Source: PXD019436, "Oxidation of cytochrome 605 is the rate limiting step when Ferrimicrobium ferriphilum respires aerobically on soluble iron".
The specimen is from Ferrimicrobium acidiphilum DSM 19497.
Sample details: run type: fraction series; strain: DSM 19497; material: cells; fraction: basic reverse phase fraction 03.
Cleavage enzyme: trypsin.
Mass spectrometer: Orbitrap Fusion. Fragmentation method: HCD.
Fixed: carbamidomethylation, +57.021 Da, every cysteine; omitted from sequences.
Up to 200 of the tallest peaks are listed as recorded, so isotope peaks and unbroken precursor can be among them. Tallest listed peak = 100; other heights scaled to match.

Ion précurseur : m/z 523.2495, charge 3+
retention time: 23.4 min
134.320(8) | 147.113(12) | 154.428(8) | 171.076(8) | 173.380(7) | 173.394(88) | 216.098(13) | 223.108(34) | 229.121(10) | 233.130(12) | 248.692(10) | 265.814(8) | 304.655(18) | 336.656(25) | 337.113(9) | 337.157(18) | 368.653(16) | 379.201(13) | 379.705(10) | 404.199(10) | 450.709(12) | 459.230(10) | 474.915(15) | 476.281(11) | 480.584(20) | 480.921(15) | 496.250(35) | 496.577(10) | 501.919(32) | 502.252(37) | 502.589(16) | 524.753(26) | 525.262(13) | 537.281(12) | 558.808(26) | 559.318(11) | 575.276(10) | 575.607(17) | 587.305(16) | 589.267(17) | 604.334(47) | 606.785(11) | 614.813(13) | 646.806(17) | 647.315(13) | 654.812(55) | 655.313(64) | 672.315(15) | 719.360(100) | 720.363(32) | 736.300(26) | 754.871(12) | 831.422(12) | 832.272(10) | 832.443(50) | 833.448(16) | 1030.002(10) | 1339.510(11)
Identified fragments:
  147.113 y1
  604.334 y5
  719.360 y6
  832.443 y7
  646.806 y11^2+
  589.267 b5
  736.300 b6
  368.653 b6^2+
  587.305 y5-NH3
  501.919 parent-CH4SO^3+
  502.252 parent-CH4SO^3+ isotope
  502.589 parent-CH4SO^3+ 2nd isotope
  720.363 y6 isotope
  833.448 y7 isotope
Best hit: M[+15.9949]KPTDM[+15.9949]LDQESLK
Chance of being right: 99%
Lower-ranked matches: n/a
Modified residues: oxidation on M1 and oxidation on M6 | Formula: C64H110N16O25S2 | Monoisotopic mass: 1566.7269 Da | Error: -0.2 ppm | Intensity explained: 36% | Bond coverage: 6 of 12 | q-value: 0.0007 | From protein: Large ribosomal subunit protein bL19 (rplS, A0A0D8FVM7) | Species: Ferrimicrobium acidiphilum | Precursor neutral mass: 1566.727 Da | Order not fixed by the main ion series: M1-K2, P3-D5, Q9-L12